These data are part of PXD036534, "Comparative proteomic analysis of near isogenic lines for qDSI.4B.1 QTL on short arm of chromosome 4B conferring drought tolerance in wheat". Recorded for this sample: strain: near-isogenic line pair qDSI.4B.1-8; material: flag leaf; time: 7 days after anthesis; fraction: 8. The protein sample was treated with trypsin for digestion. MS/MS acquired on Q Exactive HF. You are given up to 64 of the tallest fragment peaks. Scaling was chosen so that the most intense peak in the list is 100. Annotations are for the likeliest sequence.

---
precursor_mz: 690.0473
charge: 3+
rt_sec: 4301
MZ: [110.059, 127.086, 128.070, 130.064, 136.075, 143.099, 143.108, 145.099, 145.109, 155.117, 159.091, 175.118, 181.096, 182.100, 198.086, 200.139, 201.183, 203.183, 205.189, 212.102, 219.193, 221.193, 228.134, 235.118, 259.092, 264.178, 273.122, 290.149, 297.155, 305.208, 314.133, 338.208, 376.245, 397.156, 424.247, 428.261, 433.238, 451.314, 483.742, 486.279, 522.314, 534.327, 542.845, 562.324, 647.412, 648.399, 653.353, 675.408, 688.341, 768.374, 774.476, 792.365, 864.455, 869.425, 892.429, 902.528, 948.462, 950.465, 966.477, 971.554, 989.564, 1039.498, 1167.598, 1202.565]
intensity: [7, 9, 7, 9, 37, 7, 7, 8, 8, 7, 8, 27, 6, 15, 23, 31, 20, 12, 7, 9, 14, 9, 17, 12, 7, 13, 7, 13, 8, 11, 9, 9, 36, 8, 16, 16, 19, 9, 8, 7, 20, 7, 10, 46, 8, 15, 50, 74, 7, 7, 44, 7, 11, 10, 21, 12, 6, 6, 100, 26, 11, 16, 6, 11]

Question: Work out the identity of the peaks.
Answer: 175.12 y1 +R | 522.31 y4 +PHL | 653.35 y5 +M | 768.37 y6 +D | 869.43 y7 +T | 966.48 y8 +P | 483.74 y8++ | 376.25 b1 +[iTRAQ8plex]-A | 562.32 b2 +W | 675.41 b3 +L | 774.48 b4 +V | 902.53 b5 +Q | 989.56 b6 +S | 948.46 y8-H2O | 971.55 b6-H2O | 534.33 a2 | 647.41 a3 | 200.14 int VQ-CO | 228.13 int VQ | 235.12 int PH | 314.13 int PTD | 159.09 W immonium | 305.21 whole tag

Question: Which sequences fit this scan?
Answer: [iTRAQ8plex]-AWLVQSIPTDMPHLR
Posterior probability: 99%